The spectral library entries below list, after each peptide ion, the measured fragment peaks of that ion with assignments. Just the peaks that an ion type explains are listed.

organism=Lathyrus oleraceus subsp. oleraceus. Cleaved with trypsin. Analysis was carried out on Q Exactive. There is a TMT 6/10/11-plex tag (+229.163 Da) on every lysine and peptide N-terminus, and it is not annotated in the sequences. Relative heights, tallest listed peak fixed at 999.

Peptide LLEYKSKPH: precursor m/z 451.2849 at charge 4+
110.07 | 204 <imm(H)>;
136.08 | 168 <imm(Y)>;
156.08 | 313 <y1>;
230.17 | 999 <tag ion>;
235.12 | 218 <y2-H2O>;
253.13 | 110 <y2>;
315.26 | 118 <a1>;
343.25 | 247 <b1>;
456.34 | 171 <b2>;
585.38 | 197 <b3>;
1077.71 | 35 <a5>;
1105.70 | 93 <b5>;
1164.74 | 44 <a6>;
1192.74 | 64 <b6>;
1522.00 | 683 <a7>;
1549.99 | 79 <b7>
How sure: 99%

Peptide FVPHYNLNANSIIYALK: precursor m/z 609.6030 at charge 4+
110.07 | 52 <imm(H)>;
136.08 | 476 <imm(Y)>;
230.17 | 206 <tag ion>;
376.28 | 526 <y1>;
377.24 | 150 <b1>;
448.31 | 56 <a2>;
476.31 | 519 <b2>;
489.36 | 521 <y2>;
560.40 | 393 <y3>;
573.36 | 97 <b3>;
682.42 | 208 <a4>;
710.42 | 683 <b4>;
723.46 | 353 <y4>;
836.54 | 88 <y5>;
845.49 | 83 <a5>;
873.48 | 290 <b5>;
959.53 | 125 <a6>;
987.52 | 999 <b6>;
1072.61 | 172 <a7>;
1100.61 | 397 <b7>;
1186.66 | 126 <a8>;
1197.63 | 157 <b8-NH3>;
1214.65 | 643 <b8>;
1268.66 | 78 <b9-NH3>;
1285.68 | 504 <b9>;
1371.73 | 54 <a10>;
1382.71 | 126 <b10-NH3>;
1399.73 | 267 <b10>;
1468.76 | 490 <b11-H2O>;
1486.76 | 281 <b11>
How sure: 99%

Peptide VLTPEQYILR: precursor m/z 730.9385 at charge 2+
136.08 | 218 <imm(Y)>;
175.12 | 451 <y1>;
230.17 | 999 <tag ion>;
271.18 | 79 <y2-NH3>;
301.24 | 253 <a1>;
329.24 | 347 <b1>;
355.16 | 203 <internal PEQ>;
442.32 | 204 <b2>;
518.23 | 122 <internal PEQY>;
543.37 | 361 <b3>;
692.41 | 87 <y5>;
769.46 | 147 <b5>;
897.53 | 211 <b6>;
901.48 | 79 <y7-NH3>;
918.51 | 210 <y7>;
1019.55 | 92 <y8>;
1060.59 | 61 <b7>;
1132.64 | 194 <y9>;
1460.87 | 220 <prec>
How sure: 99%

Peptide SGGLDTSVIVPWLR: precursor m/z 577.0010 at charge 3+
175.12 | 344 <y1>;
230.17 | 342 <tag ion>;
256.14 | 253 <internal PW-CO>;
284.14 | 526 <internal PW>;
288.20 | 99 <y2>;
317.20 | 86 <b1>;
397.22 | 135 <internal PWL>;
431.24 | 464 <b3>;
474.28 | 166 <y3>;
516.33 | 216 <a4>;
544.33 | 564 <b4>;
554.31 | 321 <y4-NH3>;
571.33 | 999 <y4>;
659.36 | 896 <b5>;
670.40 | 362 <y5>;
742.39 | 167 <b6-H2O>;
760.40 | 224 <b6>;
783.49 | 570 <y6>;
819.44 | 166 <a7>;
829.42 | 671 <b7-H2O>;
847.44 | 397 <b7>;
918.51 | 124 <a8>;
928.49 | 91 <b8-H2O>;
946.51 | 170 <b8>
How sure: 99%